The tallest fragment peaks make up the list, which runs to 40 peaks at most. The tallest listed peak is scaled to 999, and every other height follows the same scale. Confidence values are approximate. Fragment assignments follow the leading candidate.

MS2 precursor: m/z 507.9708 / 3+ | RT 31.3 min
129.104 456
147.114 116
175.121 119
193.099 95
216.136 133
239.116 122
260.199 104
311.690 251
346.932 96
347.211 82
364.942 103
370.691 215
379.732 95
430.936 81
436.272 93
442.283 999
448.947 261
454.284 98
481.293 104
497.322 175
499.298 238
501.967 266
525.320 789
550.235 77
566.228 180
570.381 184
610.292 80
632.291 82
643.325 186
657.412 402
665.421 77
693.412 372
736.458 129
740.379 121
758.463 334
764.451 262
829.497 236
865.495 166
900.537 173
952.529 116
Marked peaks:
mz,ion
175.12,y1
442.28,y4
570.38,y5
657.41,y6
758.46,y7
379.73,y7++
829.50,y8
900.54,y9
499.30,y10++
454.28,b4
525.32,b5
311.69,b6++
693.41,b7
347.21,b7++
764.45,b8
865.50,b9
952.53,b10
436.27,b4-H2O
497.32,a5
665.42,a7
736.46,a8
501.97,precursor-H2O+++
216.14,int SK
Leading candidate: RVPTAPAATSKPGLR [0.99]
Mods: none
Precursor mass error: +7.8 ppm
Matched intensity: 70%
Protein's organism: Homo sapiens
Neutral mass: 1520.891 Da
Order not fixed by the main ion series: R1-T4, P12-L14

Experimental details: The sample comes from Homo sapiens. The enzyme used for digestion was trypsin. Precursors were fragmented using HCD.